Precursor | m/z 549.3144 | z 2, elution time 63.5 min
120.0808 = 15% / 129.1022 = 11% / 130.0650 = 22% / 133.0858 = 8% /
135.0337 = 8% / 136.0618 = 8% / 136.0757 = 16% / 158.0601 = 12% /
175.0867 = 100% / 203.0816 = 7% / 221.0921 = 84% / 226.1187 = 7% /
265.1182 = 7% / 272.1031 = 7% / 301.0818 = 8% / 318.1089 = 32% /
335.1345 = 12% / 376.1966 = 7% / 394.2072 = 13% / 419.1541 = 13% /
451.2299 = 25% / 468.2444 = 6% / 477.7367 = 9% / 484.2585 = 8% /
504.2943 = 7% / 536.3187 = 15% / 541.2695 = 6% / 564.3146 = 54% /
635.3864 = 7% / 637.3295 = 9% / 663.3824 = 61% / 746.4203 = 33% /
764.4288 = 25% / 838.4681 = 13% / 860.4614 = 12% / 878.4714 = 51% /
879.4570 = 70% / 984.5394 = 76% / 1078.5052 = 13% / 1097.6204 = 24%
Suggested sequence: IPQELEKQL (strong)
Elemental formula: C49H84N12O16
Monoisotopic mass: 1096.6128 Da
Mass error: +1.3 ppm
Intensity explained: 14%
Bonds covered: 3 of 8
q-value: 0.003
From protein: Transmembrane protein 106A (TMEM106A, Q96A25)
Organism: Homo sapiens
Observed mass: 1096.614 Da
Stretches of unproven order: P2-E4, L5-K7, Q8-L9
Fragment annotation: y8 = 984.54, parent = 1097.62, b7 = 838.47, y8-NH3++ = 484.26, b4 = 468.24

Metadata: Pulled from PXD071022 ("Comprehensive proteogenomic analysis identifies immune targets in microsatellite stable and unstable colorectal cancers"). The sample was taken from Homo sapiens. The sample: material: primary tumor tissue (rectum); clinical group: rectum adenocarcinoma; extract: HLA class I peptides (W6/32 immunoprecipitation). The analysis was done without digesting the sample with a protease. For these measurements the instrument was Orbitrap Ascend.